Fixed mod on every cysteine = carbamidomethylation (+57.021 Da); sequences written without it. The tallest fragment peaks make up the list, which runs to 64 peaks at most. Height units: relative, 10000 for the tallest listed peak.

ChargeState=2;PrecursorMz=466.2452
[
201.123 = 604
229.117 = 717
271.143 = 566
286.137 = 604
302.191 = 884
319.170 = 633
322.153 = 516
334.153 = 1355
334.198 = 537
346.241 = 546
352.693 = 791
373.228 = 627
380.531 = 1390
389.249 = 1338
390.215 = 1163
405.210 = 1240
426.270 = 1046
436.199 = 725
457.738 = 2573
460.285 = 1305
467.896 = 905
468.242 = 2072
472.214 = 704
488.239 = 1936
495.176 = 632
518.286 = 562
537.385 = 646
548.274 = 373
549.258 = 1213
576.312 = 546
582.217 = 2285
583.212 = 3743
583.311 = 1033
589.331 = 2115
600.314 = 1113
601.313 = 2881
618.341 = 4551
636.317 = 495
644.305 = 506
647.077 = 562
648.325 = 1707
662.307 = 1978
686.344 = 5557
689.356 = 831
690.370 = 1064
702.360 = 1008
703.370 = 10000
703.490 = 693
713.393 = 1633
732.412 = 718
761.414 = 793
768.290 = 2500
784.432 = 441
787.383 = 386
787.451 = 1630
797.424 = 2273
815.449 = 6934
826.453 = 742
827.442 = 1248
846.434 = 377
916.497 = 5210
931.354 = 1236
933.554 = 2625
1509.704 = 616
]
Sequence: DLNEAK[hydroxyisobutyryl]R (probable, 90%)
Theoretical neutral mass: 930.4771 Da
Mass error: -1.3 ppm
Cleavages seen: 4 of 6
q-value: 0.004
Taxon: Mus musculus
Neutral mass: 930.476 Da
Interpreted peaks:
201.123  a2
229.117  b2
389.249  y2
460.285  y3
589.331  y4
686.344  y5-NH3
703.370  y5

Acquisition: Species: Mus musculus. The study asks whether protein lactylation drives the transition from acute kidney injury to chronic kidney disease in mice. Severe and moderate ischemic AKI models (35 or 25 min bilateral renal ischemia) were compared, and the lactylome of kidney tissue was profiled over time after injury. Sample details: material: kidney. Protease: trypsin. What were the spectra measured on? timsTOF Pro. Multiply charged fragments may be listed at their singly charged m/z, since the data were charge-deconvoluted.